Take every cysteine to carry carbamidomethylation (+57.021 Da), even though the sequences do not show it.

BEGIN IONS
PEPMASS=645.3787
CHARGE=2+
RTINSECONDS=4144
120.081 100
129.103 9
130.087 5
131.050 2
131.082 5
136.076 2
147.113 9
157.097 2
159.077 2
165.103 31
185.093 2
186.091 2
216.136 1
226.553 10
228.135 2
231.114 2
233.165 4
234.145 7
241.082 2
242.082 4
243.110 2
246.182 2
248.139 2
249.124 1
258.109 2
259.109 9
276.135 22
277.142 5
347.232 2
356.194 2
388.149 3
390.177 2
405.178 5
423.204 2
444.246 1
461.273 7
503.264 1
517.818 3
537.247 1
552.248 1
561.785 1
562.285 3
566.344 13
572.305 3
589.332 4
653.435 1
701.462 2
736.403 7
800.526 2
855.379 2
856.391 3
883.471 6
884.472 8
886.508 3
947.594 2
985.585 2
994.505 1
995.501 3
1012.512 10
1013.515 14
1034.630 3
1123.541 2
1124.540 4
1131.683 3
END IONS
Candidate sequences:
1. SAPSFVKDVLVK (99%)
Elemental formula: C60H100N14O17 | Bonds covered: 7 of 11 | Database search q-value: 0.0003 | Protein: Carbohydrate ABC transporter membrane protein 2, CUT1 family (Ferpe_0195, H9UA03) | Position in protein: 450-461 | Protein's organism: Fervidobacterium pennivorans | Peptide ends: one end was not made by the enzyme
Fragment annotation: 120.081 = Imm-F, 566.344 = y10 2+, 129.103 = y1-H2O, 147.113 = y1, 131.082 = a2, 130.087 = y1-NH3, 1034.630 = y9, 1131.683 = y10, 517.818 = y9 2+, 246.182 = y2, 159.077 = b2, 800.526 = y7, 947.594 = y8, 701.462 = y6, 228.135 = a3

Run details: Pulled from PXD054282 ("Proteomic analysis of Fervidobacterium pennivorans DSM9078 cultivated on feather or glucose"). The analysed material came from Fervidobacterium pennivorans DSM 9078. Experimental condition: strain: DSM 9078; genome: CP003260. The digesting enzyme was trypsin. Acquisition was done on Orbitrap Exploris 480.